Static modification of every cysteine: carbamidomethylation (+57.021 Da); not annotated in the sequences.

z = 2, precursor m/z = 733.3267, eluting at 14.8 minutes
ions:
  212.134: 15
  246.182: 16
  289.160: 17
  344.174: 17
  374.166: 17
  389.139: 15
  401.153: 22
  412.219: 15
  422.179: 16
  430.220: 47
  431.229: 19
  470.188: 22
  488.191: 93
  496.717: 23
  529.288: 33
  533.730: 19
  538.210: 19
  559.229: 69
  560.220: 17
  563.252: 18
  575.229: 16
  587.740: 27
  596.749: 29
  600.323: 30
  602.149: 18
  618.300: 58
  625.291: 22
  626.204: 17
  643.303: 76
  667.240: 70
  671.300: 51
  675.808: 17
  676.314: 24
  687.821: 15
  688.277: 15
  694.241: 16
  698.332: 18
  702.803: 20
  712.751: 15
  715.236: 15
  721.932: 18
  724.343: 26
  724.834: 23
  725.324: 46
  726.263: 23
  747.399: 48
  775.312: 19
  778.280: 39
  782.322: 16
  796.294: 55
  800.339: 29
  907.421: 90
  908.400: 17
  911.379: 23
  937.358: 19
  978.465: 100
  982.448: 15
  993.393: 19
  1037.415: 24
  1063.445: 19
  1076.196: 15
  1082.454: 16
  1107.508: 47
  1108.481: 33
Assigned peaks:
430.220 y4
529.288 y5
600.323 y6
747.399 y7
907.421 y8
978.465 y9
1107.508 y10
618.300 y11^2+
675.808 y12^2+
488.191 b4
559.229 b5
937.358 b8
412.219 y4-H2O
470.188 b4-H2O
676.314 y12^2+ 13C
Interpretation: DDKEACFAVEGPK
Est. probability: 99%
Modified residues: only the fixed ones
Chemical formula: C62H96N16O23S
Mass error: -11.4 ppm
Backbone bonds with an ion: 9 of 12
Observed mass: 1464.639 Da
Termini: one end was not made by the enzyme

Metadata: Recorded for this sample: organism: Macaca fascicularis; material: sperm. Digest: trypsin. The spectra were recorded on timsTOF Pro.